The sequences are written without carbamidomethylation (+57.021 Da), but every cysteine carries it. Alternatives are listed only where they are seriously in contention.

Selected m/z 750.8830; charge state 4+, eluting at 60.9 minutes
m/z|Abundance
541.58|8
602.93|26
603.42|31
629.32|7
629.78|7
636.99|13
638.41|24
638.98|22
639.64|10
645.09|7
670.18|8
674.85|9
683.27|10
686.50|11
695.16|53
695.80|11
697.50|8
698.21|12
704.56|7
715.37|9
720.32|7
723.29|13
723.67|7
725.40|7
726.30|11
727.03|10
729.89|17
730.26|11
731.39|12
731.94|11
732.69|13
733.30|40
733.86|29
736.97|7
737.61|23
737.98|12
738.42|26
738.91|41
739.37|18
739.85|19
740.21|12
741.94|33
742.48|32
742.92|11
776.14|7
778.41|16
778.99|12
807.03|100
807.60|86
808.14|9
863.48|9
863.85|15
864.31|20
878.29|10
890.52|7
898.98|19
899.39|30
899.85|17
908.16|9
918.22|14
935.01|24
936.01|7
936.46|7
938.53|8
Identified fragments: 695.16 -> y(21)^3 or b(13)^2, 723.67 -> b(14)^2, 778.41 -> y(15)^2, 807.03 -> y(16)^2, 863.48 -> y(17)^2, 899.39 -> y(18)^2
Peptide call: VQLAETYLSQAALGDANADAIGRGTFYGK - 90%
Molecular formula: C132H206N36O44; Intensity explained: 19%

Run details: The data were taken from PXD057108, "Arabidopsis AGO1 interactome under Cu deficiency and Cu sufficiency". Species: Arabidopsis thaliana. Sample details: strain: Col-0; material: seedlings; time: 12 days growth; extract: Strep-Tactin affinity purification of TST-AGO1 complexes. Proteolytic enzyme: trypsin. Acquisition: CID on Orbitrap Fusion. Fragments were measured at unit resolution, so match them within 0.5 m/z.